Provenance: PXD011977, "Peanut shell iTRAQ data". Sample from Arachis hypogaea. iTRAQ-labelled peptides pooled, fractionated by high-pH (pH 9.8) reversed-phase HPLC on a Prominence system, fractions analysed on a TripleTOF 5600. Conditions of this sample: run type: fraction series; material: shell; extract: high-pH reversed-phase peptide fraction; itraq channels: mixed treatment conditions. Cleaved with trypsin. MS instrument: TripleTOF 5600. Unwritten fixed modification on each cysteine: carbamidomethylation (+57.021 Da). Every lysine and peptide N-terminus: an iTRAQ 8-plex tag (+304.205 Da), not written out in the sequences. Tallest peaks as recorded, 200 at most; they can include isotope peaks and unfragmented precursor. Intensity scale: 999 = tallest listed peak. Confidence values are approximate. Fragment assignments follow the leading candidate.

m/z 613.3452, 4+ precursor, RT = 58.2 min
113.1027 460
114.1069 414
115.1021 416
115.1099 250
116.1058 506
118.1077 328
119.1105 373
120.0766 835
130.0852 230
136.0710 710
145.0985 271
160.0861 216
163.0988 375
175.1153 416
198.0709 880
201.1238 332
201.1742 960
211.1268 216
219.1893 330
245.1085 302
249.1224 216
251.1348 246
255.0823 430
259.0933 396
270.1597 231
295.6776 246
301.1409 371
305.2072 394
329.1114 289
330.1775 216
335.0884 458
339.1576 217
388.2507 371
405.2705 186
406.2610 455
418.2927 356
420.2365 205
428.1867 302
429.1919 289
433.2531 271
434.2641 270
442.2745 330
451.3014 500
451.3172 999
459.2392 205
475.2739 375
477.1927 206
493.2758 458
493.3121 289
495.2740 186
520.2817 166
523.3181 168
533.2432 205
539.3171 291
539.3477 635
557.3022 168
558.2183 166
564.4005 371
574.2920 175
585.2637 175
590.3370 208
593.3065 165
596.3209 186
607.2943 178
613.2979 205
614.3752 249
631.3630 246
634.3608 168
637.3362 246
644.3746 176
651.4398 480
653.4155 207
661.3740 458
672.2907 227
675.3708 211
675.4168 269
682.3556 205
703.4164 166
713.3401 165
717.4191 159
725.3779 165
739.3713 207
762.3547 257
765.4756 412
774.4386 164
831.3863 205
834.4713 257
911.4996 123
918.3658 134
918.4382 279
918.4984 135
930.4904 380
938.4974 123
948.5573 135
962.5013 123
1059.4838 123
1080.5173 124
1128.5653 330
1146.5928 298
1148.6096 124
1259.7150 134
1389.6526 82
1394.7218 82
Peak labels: 451.32 is y(1), 116.11 is reporter ion, 651.44 is y(3), 113.10 is reporter ion, 406.26 is b(1), 115.10 is reporter ion, 114.11 is reporter ion, 765.48 is y(4), 930.49 is b(6), 475.27 is b(2)-H2O, 119.11 is reporter ion, 564.40 is y(2), 1128.57 is b(8)-H2O, 118.11 is reporter ion, 1146.59 is b(8), 115.11 is reporter ion, 590.34 is b(3), 717.42 is y(10)^2
Proposed peptide: TSPPWGSELLEAINSLK
Assignment confidence: very high
PTMs: only the fixed ones
Elemental formula: C97[13C]14H180N26[15N]2O33
Calculated monoisotopic mass: 2449.3678 Da
Error: -6.6 ppm
Explained intensity: 24%
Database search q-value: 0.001
Order taken from the database: S2-P3, P4-G6, L9-I13